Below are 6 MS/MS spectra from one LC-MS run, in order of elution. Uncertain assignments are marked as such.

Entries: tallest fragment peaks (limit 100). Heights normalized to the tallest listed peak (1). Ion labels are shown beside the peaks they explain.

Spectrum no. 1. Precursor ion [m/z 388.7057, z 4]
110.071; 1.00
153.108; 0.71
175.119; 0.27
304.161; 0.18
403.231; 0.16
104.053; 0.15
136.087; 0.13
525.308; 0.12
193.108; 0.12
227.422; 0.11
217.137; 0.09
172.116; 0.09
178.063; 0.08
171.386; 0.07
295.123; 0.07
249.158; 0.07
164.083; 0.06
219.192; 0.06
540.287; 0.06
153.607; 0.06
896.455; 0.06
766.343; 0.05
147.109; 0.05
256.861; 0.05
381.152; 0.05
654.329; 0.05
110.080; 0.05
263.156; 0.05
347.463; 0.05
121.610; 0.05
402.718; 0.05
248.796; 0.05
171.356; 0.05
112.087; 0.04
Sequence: unidentified
Measured neutral mass: 1550.794 Da

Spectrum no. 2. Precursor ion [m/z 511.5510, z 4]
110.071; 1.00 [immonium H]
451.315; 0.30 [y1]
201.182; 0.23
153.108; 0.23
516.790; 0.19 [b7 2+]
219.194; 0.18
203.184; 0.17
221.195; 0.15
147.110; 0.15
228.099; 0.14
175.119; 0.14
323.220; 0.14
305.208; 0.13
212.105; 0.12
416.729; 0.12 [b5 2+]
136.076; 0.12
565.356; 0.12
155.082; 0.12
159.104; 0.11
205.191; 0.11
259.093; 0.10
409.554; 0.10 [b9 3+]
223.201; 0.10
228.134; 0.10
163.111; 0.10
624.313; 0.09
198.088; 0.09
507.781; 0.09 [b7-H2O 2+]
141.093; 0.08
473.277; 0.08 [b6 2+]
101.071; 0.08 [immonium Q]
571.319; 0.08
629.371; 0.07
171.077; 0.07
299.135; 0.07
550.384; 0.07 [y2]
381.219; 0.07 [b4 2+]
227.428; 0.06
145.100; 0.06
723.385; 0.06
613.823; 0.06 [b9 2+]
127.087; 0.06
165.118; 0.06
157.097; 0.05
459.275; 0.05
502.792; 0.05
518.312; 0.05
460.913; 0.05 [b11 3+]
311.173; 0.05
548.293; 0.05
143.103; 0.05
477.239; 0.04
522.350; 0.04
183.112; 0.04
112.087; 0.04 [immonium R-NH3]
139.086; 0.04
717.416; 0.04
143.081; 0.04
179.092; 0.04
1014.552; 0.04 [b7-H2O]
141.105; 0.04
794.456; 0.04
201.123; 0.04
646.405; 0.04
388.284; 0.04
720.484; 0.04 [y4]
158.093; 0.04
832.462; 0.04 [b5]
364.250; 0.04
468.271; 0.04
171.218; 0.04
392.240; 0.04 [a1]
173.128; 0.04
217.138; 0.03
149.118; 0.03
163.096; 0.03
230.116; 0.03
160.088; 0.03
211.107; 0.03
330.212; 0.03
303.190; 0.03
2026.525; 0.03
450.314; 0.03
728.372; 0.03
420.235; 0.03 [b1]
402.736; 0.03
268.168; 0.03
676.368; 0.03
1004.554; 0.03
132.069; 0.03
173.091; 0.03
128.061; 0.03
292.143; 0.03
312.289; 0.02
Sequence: (itraq8)-DRGQAISHGPGLVK(itraq8)
Match probability: 95%
Mods: an iTRAQ 8-plex tag on the N-terminus and an iTRAQ 8-plex tag on K14
Theoretical neutral mass: 2042.1846 Da
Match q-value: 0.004
Measured neutral mass: 2042.175 Da

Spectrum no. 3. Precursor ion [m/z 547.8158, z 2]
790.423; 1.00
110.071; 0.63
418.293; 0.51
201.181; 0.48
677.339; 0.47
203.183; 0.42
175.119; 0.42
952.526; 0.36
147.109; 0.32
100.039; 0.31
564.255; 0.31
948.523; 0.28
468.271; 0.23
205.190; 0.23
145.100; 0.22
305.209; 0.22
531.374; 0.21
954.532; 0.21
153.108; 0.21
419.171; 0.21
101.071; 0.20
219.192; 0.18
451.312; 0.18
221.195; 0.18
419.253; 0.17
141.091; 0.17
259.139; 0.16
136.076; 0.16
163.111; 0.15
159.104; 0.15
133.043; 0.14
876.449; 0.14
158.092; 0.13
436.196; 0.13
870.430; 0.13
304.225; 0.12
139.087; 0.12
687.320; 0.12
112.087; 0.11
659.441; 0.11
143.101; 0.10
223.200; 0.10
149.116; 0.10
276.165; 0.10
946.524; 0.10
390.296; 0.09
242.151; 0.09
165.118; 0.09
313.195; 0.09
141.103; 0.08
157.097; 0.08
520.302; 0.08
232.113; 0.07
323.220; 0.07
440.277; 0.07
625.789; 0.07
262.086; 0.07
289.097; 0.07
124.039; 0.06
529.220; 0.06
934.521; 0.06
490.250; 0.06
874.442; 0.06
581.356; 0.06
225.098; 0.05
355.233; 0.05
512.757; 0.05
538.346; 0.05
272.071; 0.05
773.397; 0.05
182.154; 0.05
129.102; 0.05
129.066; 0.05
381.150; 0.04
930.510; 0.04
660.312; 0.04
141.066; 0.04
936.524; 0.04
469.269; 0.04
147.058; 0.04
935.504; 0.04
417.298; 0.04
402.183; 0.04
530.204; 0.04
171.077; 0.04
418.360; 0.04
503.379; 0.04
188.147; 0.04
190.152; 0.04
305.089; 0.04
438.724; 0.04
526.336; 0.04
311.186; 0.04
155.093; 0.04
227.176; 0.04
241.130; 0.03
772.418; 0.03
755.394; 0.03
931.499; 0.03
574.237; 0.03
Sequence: no reliable match
Measured neutral mass: 1093.617 Da

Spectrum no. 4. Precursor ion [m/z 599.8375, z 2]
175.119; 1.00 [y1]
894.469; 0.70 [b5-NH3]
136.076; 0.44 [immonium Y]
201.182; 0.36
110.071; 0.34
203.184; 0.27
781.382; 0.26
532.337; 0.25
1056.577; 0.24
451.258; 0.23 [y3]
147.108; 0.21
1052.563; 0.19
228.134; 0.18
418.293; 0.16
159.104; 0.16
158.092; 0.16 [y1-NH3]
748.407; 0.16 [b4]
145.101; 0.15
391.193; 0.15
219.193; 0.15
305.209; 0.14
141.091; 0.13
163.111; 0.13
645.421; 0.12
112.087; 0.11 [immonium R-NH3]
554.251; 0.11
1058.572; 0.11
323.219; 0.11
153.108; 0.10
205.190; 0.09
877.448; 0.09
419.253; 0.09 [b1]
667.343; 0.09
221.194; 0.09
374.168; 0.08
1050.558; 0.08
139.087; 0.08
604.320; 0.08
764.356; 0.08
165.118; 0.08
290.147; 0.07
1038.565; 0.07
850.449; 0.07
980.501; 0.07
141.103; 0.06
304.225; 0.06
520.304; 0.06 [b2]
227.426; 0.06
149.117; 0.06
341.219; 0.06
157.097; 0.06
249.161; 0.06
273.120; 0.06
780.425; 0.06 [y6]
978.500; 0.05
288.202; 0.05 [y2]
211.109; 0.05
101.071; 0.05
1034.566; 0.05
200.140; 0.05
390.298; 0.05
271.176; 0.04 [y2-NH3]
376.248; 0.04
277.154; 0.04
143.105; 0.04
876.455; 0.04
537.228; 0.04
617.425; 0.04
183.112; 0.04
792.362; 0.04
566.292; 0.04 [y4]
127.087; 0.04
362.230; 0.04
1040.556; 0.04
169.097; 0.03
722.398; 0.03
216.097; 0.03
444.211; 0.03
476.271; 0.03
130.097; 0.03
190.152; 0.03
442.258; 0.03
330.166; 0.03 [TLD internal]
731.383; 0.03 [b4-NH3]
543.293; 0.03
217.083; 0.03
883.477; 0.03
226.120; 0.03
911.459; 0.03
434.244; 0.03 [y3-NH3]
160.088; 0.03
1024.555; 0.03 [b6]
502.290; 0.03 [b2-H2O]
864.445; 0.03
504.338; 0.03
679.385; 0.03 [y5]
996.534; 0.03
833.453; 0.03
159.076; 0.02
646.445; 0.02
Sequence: (itraq8)-NTLDYLR
Match probability: 90%
Mods: an iTRAQ 8-plex tag on the N-terminus
Theoretical neutral mass: 1197.6660 Da
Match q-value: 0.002
Measured neutral mass: 1197.660 Da

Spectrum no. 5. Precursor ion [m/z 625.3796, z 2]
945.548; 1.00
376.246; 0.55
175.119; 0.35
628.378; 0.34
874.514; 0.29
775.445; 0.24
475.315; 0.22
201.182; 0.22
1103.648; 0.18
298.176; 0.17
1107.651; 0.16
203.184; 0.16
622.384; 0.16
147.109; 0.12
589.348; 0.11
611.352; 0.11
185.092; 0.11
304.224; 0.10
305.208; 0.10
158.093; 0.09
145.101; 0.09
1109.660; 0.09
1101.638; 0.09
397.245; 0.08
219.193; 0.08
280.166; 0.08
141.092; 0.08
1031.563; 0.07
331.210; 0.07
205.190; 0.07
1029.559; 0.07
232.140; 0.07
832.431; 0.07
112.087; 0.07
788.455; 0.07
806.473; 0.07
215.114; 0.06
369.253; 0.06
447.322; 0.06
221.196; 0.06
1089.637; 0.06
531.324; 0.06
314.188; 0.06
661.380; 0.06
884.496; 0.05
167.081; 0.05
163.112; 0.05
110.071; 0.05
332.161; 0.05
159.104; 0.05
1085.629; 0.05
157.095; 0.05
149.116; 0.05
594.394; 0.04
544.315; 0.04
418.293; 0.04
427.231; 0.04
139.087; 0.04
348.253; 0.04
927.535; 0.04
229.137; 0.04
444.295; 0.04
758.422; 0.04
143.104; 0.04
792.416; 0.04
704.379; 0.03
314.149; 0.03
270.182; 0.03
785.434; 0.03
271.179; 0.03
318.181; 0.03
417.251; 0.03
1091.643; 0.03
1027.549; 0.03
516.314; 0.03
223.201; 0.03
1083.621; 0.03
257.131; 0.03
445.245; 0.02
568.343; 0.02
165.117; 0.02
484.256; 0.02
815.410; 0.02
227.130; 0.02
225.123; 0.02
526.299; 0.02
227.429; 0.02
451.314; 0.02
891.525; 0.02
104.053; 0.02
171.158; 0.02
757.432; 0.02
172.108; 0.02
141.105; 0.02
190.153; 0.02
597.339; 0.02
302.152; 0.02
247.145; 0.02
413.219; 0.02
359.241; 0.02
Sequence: no confident match
Measured neutral mass: 1248.745 Da
Several fragments fit a peptide of similar m/z: (itraq8)-IQDMVAIR [z=2] - 175.119 is y1, 359.241 is y3, 589.348 is y5, 661.380 is b3, 704.379 is y6, 832.431 is y7

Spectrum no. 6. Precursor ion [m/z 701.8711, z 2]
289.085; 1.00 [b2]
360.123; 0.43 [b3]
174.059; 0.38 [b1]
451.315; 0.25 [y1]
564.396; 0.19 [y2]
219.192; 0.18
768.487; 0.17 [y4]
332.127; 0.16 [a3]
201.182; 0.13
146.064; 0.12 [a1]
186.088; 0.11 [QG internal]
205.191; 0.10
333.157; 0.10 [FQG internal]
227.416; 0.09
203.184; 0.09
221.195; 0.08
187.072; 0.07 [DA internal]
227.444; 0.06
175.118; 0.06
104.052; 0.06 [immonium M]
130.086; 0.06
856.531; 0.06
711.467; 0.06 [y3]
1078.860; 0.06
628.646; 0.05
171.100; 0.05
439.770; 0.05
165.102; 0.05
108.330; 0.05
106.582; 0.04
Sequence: (ac)-MDAFQGFLK(itraq8)
Match probability: 90%
Mods: acetylation on the N-terminus and an iTRAQ 8-plex tag on K9
Theoretical neutral mass: 1401.7269 Da
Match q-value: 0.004
Measured neutral mass: 1401.728 Da

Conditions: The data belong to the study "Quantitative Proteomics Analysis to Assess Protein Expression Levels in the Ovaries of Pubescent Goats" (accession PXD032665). Source organism: Capra hircus. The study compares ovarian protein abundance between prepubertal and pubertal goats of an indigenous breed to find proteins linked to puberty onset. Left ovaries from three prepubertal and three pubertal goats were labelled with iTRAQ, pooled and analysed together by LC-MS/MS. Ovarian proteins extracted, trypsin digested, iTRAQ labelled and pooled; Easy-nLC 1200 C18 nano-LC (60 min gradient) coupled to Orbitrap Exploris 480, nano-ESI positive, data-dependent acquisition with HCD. Conditions of this sample: strain: Anhui white goat; material: ovary; itraq mix: prepubertal and pubertal ovaries. Digestion: trypsin.